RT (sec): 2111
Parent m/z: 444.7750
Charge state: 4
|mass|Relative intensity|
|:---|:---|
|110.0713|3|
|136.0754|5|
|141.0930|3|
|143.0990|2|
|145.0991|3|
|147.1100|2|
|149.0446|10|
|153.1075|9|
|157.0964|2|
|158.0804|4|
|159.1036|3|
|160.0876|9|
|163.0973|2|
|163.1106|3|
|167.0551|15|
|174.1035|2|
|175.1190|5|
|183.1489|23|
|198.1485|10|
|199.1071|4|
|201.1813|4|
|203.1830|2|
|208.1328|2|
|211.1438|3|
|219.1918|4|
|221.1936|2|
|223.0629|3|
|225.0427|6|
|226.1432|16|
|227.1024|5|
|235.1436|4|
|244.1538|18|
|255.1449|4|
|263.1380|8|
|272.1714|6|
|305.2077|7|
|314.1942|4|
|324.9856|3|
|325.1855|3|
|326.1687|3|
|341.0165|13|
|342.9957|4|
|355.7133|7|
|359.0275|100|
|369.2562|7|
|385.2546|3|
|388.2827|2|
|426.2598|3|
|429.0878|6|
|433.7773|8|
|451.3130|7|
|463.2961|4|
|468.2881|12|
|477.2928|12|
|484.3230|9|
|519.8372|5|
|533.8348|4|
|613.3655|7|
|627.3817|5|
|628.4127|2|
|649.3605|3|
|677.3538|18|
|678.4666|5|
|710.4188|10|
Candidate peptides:
1) (+304.21)-K(+304.21)ESLPEVIPR, 99%
Modifications: an iTRAQ 8-plex tag on the N-terminus and an iTRAQ 8-plex tag on K1 | Precursor error: -3.2 ppm | Matched intensity: 19% | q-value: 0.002 | Neutral mass: 1775.071 Da | Peptide ends: one end was not made by the enzyme | Order not shown by the fragments: none
Peak labels: {"b3-H2O++": 468.2881, "b3++": 477.2928, "y6": 710.4188, "y4": 484.3230, "b2++": 433.7773, "b1++": 369.2562, "y5": 613.3655, "y6++": 355.7133, "y2": 272.1714, "y1": 175.1190, "y2-NH3": 255.1449, "b4++": 533.8348, "y3": 385.2546}

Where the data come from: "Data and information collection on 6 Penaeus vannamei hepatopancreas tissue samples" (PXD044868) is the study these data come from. Taxon: Penaeus vannamei. Sample details: material: hepatopancreas; treatment: white spot syndrome virus infection; time: 12 h post infection. Cleaved with trypsin. MS instrument: Q Exactive HF.